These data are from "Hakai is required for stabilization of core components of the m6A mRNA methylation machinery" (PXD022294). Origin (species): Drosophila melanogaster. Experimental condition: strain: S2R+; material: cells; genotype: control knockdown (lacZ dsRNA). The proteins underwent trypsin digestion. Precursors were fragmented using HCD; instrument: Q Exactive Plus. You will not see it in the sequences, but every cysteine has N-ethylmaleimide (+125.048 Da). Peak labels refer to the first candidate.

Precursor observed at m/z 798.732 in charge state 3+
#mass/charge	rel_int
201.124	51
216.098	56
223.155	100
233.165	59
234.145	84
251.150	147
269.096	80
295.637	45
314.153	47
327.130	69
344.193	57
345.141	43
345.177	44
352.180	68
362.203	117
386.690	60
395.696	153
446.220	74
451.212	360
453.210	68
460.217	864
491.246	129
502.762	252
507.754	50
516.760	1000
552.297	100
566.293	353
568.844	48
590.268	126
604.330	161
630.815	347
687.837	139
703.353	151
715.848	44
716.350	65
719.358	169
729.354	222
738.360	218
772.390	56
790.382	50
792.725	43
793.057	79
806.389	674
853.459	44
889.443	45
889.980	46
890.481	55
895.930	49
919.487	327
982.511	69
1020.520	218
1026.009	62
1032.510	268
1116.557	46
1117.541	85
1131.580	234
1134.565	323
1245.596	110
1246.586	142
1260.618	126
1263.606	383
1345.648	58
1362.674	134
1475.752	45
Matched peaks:
201.124 internal-LS
216.098 internal-NT
223.155 a2+
234.145 y2+
251.150 b2+
295.637 b5++
327.130 internal-ENT-H2O
344.193 y3-H2O+
345.141 internal-ENT
345.177 y3-NH3+
352.180 b6++
362.203 y3+
386.690 b7-H2O++
395.696 b7++
451.212 b8-H2O++
453.210 b4+
460.217 b8++
491.246 y4+
507.754 b9-H2O++
516.760 b9++
566.293 b10++
590.268 b5+
604.330 y5+
630.815 b11++
687.837 b12++
703.353 b6+
719.358 y6+
729.354 b13-H2O++
738.360 b13++
790.382 b7+
792.725 prec-H2O+++
793.057 prec-NH3+++
806.389 y7+
895.930 b16++
1020.520 y9+
1032.510 b9+
1116.557 y10-H2O+
1117.541 y10-NH3+
1131.580 b10+
1134.565 y10+
1245.596 y11-H2O+
1246.586 y11-NH3+
1260.618 b11+
1263.606 y11+
1345.648 y12-NH3+
1362.674 y12+
1475.752 y13+
Plausible peptides:
- HLSDHLSELVENTLSDLEQSK | 0.99
PTMs: none
Calculated monoisotopic mass: 2393.1710 Da
Backbone bonds with an ion: 17 of 20
Protein match: U5 small nuclear ribonucleoprotein 200 kDa helicase (Brr2, Q9VUV9)
Protein's organism: Drosophila melanogaster
Precursor neutral mass: 2393.174 Da